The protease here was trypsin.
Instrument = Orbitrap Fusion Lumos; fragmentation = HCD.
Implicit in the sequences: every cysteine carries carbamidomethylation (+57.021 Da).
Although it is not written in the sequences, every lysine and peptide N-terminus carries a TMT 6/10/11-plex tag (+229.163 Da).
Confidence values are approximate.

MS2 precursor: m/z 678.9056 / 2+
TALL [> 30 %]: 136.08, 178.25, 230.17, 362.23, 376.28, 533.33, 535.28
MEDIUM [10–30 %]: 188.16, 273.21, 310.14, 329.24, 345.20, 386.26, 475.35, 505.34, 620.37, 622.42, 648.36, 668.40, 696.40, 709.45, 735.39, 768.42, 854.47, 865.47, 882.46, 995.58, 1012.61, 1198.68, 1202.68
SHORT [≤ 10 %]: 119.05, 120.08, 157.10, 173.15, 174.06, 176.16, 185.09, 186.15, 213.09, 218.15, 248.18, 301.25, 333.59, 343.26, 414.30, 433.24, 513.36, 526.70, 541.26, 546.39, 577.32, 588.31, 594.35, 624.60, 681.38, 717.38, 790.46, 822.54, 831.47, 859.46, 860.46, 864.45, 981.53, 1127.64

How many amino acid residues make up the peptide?
The peptide is 7 residues long.

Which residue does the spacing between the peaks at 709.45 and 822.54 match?
The observed gap, 113.09, agrees with the residue mass of leucine or isoleucine (L/I), 113.08.

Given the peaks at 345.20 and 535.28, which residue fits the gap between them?
The peaks are 190.08 apart, matching tryptophan (W) with oxidation to kynurenine with residue mass 190.07.

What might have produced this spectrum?
DW[+3.9949]LSFVK, 0.90

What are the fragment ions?
tag ion 230.17, y1 376.28, b2 535.28, b3 648.36, y4 709.45, b5 882.46, b1 345.20, b4 735.39, a3 620.37, y2 475.35, y3 622.42, a5 854.47, y6 1012.61, y6-NH3 995.58, y5 822.54, b6 981.53, b5-H2O 864.45, immonium F 120.08, b4-H2O 717.38

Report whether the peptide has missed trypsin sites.
No missed cleavages.

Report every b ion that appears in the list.
b1, b2, b3, b4, b5 and b6.

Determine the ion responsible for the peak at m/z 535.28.
The peak at m/z 535.28 is assigned to b2, which represents the first 2 residues (DW), charge 1+.